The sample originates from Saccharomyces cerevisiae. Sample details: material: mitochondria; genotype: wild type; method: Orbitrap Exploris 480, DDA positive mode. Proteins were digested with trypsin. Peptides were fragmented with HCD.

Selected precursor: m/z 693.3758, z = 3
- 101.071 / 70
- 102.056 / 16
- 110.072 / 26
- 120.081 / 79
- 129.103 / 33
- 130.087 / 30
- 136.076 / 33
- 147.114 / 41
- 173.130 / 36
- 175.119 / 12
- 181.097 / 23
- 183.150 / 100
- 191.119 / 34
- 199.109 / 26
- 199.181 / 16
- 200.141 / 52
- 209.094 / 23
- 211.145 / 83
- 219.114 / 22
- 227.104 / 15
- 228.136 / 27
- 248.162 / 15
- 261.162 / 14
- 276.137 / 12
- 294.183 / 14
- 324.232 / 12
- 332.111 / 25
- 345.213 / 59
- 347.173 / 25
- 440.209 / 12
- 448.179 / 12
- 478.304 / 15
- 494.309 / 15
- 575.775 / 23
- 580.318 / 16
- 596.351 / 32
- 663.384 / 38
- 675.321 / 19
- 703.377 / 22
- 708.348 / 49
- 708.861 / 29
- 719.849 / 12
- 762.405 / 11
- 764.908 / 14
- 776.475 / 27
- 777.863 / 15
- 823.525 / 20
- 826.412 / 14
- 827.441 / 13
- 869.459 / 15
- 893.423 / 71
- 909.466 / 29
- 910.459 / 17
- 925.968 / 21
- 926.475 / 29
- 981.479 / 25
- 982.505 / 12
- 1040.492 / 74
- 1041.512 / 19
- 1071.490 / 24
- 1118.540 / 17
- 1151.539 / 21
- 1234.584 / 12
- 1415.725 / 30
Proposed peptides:
* EPIPIIPTVHYN[Deamidated]MGGIPTK, probability 95%
Modifications: deamidation on N12
Organism: Saccharomyces cerevisiae
Order not shown by the fragments: E1-P2, P4-I5, P7-V9, Y11-N12, M13-I16
Matched peaks: a1 at 102.056; Imm-H at 110.072; y1-H2O at 129.103; y1-NH3 at 130.087; Imm-Y at 136.076; y1 at 147.114; a2 at 199.109; b2-H2O at 209.094; b2 at 227.104; internal GGI at 228.136; y2 at 248.162; internal IPI at 324.232; y3 at 345.213; y16^3 at 580.318; y7 at 703.377; y13^2 at 708.348; y14^2 at 764.908; y9 at 981.479; y10 at 1118.540; y13 at 1415.725